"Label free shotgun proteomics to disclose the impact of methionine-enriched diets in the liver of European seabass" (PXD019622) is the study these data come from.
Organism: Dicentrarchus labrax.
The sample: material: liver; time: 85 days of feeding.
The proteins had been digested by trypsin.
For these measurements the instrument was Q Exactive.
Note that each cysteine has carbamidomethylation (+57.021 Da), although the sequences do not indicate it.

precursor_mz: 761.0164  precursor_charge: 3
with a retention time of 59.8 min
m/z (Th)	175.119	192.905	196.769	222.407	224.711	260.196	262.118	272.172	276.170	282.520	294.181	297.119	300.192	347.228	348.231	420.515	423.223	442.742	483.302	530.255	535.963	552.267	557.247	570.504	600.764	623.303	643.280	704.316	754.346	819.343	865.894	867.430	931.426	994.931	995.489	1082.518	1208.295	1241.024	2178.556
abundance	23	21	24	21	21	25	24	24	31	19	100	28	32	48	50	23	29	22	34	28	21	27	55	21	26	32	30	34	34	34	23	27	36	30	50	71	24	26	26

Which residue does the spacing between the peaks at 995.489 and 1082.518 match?
The difference is 87.029, which corresponds to serine (S), residue mass 87.032.

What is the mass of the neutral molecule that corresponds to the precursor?
2280.027 Da, found by subtracting 1.00728 from the m/z and multiplying the difference by 3.

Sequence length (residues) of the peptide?
It has 20 residues.

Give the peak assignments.
y2 +FK (294.181), y3 +E (423.223), y4 +E (552.267), y5 +A (623.303), y6 +M (754.346), y7 +L (867.430), y9 +GA (995.489), y10 +S (1082.518), y16++ (931.426), b5 (557.247), b6 +F (704.316), b7 +D (819.343), y2-H2O (276.170), int FN (262.118)

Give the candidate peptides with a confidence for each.
ASFNHFDKDHSGALMAEEFK [secure]

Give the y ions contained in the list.
y2, y3, y4, y5, y6, y7, y9, y10 and y16.